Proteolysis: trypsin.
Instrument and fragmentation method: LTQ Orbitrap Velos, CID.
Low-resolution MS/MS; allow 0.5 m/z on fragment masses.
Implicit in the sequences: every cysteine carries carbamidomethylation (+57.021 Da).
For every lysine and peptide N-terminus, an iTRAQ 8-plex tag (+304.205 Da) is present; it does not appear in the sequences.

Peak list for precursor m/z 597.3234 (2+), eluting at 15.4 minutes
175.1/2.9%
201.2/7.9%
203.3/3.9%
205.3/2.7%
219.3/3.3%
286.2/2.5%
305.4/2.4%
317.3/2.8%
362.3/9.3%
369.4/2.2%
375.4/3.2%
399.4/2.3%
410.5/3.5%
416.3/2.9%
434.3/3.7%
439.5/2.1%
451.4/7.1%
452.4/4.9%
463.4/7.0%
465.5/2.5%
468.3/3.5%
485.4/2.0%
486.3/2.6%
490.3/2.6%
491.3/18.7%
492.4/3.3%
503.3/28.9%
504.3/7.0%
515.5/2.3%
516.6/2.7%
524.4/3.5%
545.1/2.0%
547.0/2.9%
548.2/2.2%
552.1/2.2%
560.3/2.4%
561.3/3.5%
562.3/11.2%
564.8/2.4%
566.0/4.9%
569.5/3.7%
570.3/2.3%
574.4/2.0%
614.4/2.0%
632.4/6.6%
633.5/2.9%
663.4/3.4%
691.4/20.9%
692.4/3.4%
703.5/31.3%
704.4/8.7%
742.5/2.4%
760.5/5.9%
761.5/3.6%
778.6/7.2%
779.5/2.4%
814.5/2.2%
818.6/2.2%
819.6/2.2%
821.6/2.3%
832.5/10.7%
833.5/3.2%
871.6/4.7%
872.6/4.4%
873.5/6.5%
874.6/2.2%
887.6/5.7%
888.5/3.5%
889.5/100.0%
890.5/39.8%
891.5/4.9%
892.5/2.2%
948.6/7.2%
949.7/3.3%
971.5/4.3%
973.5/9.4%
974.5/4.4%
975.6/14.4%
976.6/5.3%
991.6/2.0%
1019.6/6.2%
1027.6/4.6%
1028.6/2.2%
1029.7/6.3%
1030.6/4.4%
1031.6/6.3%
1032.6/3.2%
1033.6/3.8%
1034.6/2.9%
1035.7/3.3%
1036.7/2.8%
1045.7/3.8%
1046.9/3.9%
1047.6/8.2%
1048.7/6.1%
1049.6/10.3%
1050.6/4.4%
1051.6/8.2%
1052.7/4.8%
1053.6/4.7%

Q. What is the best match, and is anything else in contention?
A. GEAESLGAR (prob. 99%)

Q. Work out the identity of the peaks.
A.
286.2,y_3-NH3
362.3,b_1
416.3,y_4
463.4,a_2
485.4,y_5-H2O
486.3,y_5-NH3
491.3,b_2
492.4,b_2+i
503.3,y_5
504.3,y_5+i
562.3,b_3
614.4,y_6-H2O
632.4,y_6
633.5,y_6+i
691.4,b_4
692.4,b_4+i
703.5,y_7
704.4,y_7+i
760.5,b_5-H2O
761.5,b_5-H2O+i
814.5,y_8-H2O
832.5,y_8
833.5,y_8+i
873.5,b_6-H2O
874.6,b_6-H2O+i
948.6,b_7
949.7,b_7+i
1019.6,b_8

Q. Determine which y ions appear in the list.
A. y4, y5, y6, y7 and y8.

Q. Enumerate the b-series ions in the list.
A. b1, b2, b3, b4, b7 and b8.

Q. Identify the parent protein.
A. Zinc finger translocation associated (Zfta, F1LWF3, Rattus norvegicus), residues 177 to 185.